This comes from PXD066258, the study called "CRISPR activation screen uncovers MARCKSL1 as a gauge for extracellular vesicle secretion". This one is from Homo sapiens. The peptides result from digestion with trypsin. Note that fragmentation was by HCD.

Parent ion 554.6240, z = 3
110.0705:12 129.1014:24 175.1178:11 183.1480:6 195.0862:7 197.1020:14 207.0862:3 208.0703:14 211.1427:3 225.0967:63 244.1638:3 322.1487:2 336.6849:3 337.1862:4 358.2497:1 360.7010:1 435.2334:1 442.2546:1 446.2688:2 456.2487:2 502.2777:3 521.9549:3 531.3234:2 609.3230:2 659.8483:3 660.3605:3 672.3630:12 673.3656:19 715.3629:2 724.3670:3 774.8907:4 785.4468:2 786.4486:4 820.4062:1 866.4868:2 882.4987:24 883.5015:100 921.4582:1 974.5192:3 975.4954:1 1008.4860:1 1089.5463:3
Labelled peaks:
y1+	175.12
y4+	531.32
y11++	609.32
y12++	659.85
y5+	660.36
y13-H2O++	715.36
y13++	724.37
y14++	774.89
y9+	974.52
y10+	1089.55
Best hit: LTETKDGSGLEEKVR
Match probability: 90%
Other candidates: none found
Share of listed intensity explained: 10% | Cleavages seen: 9 of 14 | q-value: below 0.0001 | Protein match: Nuclear autoantigenic sperm protein (NASP, P49321) | Protein positions: 401-415 | Residues whose order the peaks leave open: G7-L10, E12-V14